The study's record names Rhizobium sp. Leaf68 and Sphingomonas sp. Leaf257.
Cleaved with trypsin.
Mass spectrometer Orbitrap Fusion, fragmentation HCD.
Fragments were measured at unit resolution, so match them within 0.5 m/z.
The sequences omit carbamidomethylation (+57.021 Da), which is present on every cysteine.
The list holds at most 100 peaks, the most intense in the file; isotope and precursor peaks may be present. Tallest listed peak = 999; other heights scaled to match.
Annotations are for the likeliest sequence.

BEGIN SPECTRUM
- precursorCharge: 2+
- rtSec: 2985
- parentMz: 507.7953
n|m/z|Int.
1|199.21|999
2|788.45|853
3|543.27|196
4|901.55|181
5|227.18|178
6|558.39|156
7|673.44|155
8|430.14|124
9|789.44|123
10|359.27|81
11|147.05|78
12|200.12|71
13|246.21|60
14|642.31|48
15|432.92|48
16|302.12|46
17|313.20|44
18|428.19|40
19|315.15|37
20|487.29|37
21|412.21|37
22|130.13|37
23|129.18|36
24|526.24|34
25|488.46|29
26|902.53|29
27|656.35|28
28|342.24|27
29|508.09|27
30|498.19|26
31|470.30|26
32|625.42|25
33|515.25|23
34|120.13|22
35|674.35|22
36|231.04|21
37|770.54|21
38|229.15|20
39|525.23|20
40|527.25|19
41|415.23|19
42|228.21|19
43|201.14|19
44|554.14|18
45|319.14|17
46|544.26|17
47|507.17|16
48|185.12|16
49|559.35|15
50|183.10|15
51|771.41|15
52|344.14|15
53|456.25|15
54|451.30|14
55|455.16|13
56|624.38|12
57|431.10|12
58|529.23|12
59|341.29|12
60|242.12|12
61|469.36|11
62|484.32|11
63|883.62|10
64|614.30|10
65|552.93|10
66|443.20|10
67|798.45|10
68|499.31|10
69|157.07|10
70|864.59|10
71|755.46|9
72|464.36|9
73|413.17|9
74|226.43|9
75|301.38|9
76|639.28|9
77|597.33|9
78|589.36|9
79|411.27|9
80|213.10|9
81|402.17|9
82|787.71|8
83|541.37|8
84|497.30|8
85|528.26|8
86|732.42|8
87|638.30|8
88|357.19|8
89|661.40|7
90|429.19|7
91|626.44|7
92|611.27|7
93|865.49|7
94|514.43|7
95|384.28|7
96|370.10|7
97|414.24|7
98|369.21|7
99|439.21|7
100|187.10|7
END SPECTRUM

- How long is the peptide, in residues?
  Residue count: 9.

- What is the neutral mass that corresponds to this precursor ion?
  In daltons, 1013.576, from (m/z − 1.00728) × 2.

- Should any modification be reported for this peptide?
  No, none to report.

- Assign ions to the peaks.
  y1 at 147.05, y2 at 246.21, y3 at 359.27, y4 at 487.29, y5 at 558.39, y6 at 673.44, y7 at 788.45, y8 at 901.55, b2 at 227.18, y1-H2O at 129.18, y1-NH3 at 130.13, y4-NH3 at 470.30, y7-H2O at 770.54, a2 at 199.21, y5+i at 559.35, y6+i at 674.35, y7+i at 789.44, y8+i at 902.53

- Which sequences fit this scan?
  1. LLDDAQLVK (confidence 0.99)

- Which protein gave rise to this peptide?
  Large ribosomal subunit protein bL17 (rplQ, A0A7Y7QWH5, Sphingomonas sanguinis), residues 70 to 78; the same sequence is also encoded elsewhere (other genes: 1).